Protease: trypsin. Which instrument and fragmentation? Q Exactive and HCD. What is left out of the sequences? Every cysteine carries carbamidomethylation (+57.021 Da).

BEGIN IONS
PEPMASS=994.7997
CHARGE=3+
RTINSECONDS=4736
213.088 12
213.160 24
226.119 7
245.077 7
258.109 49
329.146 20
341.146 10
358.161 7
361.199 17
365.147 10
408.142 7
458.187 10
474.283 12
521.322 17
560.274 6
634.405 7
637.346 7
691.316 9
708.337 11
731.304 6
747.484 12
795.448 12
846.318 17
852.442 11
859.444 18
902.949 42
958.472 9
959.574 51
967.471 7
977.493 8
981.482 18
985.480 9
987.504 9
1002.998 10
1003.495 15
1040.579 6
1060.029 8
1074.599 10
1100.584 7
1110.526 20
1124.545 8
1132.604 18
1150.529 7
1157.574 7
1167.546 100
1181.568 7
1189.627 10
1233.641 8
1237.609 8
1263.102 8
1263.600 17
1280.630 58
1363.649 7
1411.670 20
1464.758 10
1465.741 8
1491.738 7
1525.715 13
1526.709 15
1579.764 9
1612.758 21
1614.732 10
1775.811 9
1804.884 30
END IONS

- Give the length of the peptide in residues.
  Length: 26 residues.

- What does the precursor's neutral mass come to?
  That works out to 2981.377 Da: (m/z − 1.00728) × 3.

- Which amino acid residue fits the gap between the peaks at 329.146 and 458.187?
  Observed difference: 129.041. Matching residue: glutamate (E). Residue mass: 129.043.

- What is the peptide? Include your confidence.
  DAAAEYDELAEPQDFQDDPDIIAFRK [firm, 99%]

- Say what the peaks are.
  258.109 [b3], 329.146 [b4], 341.146 [int(PQD)], 358.161 [int(DEL)], 408.142 [int(EYD)], 458.187 [b5], 521.322 [y4], 634.405 [y5], 731.304 [int(PQDFQD)], 747.484 [y6], 902.949 [y15++], 958.472 [y16-H2O++], 959.574 [y8], 967.471 [y16++], 1002.998 [y17++], 1003.495 [y17++ isotope], 1074.599 [y9], 1181.568 [y20++], 1189.627 [y10], 1263.102 [y21++], 1263.600 [y21++ isotope], 1464.758 [y12], 1579.764 [y13], 1804.884 [y15]
Further peaks fit a co-eluting peptide: VLYSNMLGEENTYLWR/2 at m/z 994.48, with 213.160 [b2], 361.199 [y2], 474.283 [y3], 637.346 [y4], 708.337 [b6], 852.442 [y6], 981.482 [y7], 1110.526 [y8], 1167.546 [y9], 1280.630 [y10], 1411.670 [y11], 1525.715 [y12], 1775.811 [y14]